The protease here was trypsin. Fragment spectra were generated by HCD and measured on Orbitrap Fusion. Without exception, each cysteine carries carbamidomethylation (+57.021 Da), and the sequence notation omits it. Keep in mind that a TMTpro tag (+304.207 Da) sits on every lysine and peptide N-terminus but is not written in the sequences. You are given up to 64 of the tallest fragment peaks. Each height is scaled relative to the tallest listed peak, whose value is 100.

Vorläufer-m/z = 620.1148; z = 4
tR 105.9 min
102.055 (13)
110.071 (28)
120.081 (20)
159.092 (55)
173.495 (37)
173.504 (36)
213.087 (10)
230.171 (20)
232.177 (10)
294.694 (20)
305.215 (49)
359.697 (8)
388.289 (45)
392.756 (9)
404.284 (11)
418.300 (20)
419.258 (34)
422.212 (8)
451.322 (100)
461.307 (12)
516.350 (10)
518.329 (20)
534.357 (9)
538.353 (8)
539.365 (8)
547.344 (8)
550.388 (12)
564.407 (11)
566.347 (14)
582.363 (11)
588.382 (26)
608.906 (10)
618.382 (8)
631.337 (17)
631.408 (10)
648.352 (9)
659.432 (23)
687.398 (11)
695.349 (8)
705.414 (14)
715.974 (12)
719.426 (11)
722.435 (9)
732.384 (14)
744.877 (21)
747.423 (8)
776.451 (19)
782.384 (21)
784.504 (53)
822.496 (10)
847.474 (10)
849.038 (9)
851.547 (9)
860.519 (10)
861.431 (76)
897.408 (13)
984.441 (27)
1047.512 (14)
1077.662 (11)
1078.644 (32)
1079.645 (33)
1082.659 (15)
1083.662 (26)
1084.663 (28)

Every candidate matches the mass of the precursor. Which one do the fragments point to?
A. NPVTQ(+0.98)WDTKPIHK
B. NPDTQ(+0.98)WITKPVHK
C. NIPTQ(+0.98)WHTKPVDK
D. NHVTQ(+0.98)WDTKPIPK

B - NPDTQ(+0.98)WITKPVHK. Matched b and y ions by option: 4 for A, 14 for B, 3 for C and 2 for D.

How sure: 99%
Assigned peaks: immonium H 110.071 | immonium W 159.092 | y2(2+) 294.694 | intact tag 305.215 | y4(2+) 392.756 | b1 419.258 | y1 451.322 | y2 588.382 | y5(2+) 608.906 | b3 631.337 | internal TKP 631.408 | y6(2+) 659.432 | y7(2+) 715.974 | b4 732.384 | y4 784.504 | b9(2+) 847.474 | b5 861.431 | b6 1047.512